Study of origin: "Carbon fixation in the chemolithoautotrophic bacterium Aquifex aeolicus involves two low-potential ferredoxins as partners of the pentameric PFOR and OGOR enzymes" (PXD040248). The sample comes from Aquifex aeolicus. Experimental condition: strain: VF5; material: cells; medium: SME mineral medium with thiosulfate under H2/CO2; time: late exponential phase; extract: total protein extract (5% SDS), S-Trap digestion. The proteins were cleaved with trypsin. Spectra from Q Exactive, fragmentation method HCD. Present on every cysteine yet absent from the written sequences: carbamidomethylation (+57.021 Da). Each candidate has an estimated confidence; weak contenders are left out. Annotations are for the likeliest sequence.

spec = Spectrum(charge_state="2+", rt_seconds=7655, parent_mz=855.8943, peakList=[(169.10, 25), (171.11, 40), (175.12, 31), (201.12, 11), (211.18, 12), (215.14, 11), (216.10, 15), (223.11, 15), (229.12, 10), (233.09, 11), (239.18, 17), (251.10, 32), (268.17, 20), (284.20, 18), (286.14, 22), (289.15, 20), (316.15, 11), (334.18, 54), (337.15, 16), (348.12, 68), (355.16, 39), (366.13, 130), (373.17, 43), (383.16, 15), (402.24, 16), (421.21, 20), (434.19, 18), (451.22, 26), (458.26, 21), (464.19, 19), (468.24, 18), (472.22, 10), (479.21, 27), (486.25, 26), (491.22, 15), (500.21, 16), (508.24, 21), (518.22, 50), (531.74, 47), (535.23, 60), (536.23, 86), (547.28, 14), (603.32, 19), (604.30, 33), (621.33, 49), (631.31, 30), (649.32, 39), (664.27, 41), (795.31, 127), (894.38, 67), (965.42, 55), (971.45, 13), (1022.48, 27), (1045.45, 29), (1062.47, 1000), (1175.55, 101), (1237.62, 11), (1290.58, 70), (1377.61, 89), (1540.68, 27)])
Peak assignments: y(9) (1062.47); int. YSD (366.13); y(6) (795.31); y(10) (1175.55); y(12) (1377.61); b(5) (536.23); y(11) (1290.58); int. YSD-H2O (348.12); y(7) (894.38); y(4) (535.23); y(8) (965.42); b(3) (334.18); b(5)-H2O (518.22); a(6) (621.33); y(9)^2 (531.74); y(5) (664.27); b(2) (171.11); b(6) (649.32); int. YS (251.10); y(1) (175.12); b(6)-H2O (631.31); y(9)-NH3 (1045.45); y(13) (1540.68); int. IYSD (479.21); int. PA (169.10); a(5) (508.24); b(4) (421.21); int. PAV (268.17); y(3) (464.19); int. YS-CO (223.11); int. DL-CO (201.12); int. YS-H2O (233.09); int. SDL (316.15); int. DL (229.12)
ID: GIYSDLPAVMEACER, confident
Intensity explained: 83% | Backbone bonds with an ion: 12 of 14 | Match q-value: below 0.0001 | Protein's organism: Aquifex aeolicus | Stretches of unproven order: G1-I2, C13-E14